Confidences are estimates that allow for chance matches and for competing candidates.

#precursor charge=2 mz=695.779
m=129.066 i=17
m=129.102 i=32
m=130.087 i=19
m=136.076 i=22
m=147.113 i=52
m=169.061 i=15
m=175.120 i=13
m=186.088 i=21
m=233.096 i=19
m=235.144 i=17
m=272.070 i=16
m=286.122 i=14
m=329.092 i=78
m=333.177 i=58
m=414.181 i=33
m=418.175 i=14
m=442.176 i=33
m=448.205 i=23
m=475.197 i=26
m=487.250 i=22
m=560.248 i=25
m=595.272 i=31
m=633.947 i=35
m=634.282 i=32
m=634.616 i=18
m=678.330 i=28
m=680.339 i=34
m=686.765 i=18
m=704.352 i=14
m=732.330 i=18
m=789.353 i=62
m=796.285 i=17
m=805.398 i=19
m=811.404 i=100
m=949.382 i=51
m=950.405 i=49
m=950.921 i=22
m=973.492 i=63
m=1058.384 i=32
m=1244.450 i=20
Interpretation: [Gln->pyro-Glu]-QC[Carbamidomethyl]GLC[Carbamidomethyl]GHFDGEK [about even] / [Gln->pyro-Glu]-QC[Carbamidomethyl]GIC[Carbamidomethyl]GHFDGEK [about even]
I/L variants: identical fragment masses.
Neutral mass: 1389.543 Da
Ions assigned, taking the likeliest candidate:
y1-H2O 129.102
y1-NH3 130.087
y1 147.113
b2 272.070
b3 329.092
y3 333.177
a4 414.181
b4 442.176
y4 448.205
y8^2 475.197
y10^2 560.248
y5 595.272
y6 732.330
y7 789.353
b7 796.285
y8 949.382
b9 1058.384
b11 1244.450
Another precursor seems to contribute: MTANPATAAC[Carbamidomethyl]NLR/2 at m/z 695.83, with y1 175.120, b2 233.096, b4 418.175, y6 704.352, y7 805.398, y9 973.492

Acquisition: Species listed for the study: Caenorhabditis briggsae and Pristionchus pacificus. Sample details: material: whole animals (gravid adults); genotype: wild type; treatment: IgG control (rabbit IgG); time: adult; extract: immunoprecipitation. Digested with trypsin. Peptides were fragmented with HCD and the spectra were recorded on Q Exactive Plus.